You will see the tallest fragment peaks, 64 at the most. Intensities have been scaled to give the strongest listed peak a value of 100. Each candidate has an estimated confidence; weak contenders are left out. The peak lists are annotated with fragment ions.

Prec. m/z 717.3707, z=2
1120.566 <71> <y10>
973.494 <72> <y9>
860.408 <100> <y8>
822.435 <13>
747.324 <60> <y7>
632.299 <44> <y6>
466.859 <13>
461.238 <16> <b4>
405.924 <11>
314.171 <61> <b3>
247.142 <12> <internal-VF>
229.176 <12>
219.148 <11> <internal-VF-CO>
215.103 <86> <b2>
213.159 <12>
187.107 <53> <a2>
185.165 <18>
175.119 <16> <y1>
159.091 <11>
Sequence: DVVFLLDGS(+27.99)EGVR
Probability correct: 0.85
Elemental formula: C63H100N16O22
Theoretical neutral mass: 1432.7198 Da
Protein match: Collagen alpha-3(VI) chain (COL6A3, P12111)
Taxon: Homo sapiens
Stretches of unproven order: D1-V2, G8-V12

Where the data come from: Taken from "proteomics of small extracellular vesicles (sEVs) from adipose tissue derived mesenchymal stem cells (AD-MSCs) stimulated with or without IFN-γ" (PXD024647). This one is from Homo sapiens. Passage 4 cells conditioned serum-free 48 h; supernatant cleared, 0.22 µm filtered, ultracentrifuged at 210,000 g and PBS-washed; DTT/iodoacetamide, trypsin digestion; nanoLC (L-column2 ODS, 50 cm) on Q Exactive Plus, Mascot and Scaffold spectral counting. Conditions of this sample: strain: adipose tissue-derived mesenchymal stem cells (passage 4); material: small extracellular vesicles from culture supernatant; treatment: none (control); medium: serum-free advanced DMEM with GlutaMAX; time: 48 h conditioning; extract: ultracentrifugation-enriched small extracellular vesicles, tryptic digest. The protease used was trypsin.